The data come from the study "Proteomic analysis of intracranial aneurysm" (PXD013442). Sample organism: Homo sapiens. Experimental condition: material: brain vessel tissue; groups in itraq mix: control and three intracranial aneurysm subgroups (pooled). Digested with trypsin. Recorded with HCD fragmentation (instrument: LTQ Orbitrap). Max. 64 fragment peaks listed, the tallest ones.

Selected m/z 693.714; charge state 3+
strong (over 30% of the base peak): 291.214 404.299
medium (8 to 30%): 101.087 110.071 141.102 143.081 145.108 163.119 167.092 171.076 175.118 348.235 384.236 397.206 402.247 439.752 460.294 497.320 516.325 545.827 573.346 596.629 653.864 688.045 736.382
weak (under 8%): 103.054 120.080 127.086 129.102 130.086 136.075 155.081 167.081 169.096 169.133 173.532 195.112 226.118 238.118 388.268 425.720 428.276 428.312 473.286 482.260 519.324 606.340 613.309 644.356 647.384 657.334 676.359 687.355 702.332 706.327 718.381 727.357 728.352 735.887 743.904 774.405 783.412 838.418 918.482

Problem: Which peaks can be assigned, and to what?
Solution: y1 291.214, y2 404.299, y3 519.324, y4 647.384, y5²⁺ 460.294, y7²⁺ 545.827, y9²⁺ 653.864, y10²⁺ 718.381, y14²⁺ 918.482, b3 402.247, b13²⁺ 838.418, b3-H2O 384.236, b4-H2O 497.320, p-NH3³⁺ 688.045, tag ion 145.108

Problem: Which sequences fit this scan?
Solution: (itraq4)-VASLEESEGNK(itraq4)QDLK(itraq4)
Estimated confidence: firm, 99%

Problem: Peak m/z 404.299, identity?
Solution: m/z 404.299: y2, the last 2 residues (LK), charge 1+.

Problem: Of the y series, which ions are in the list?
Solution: y1, y2, y3, y4, y5, y7, y9, y10 and y14.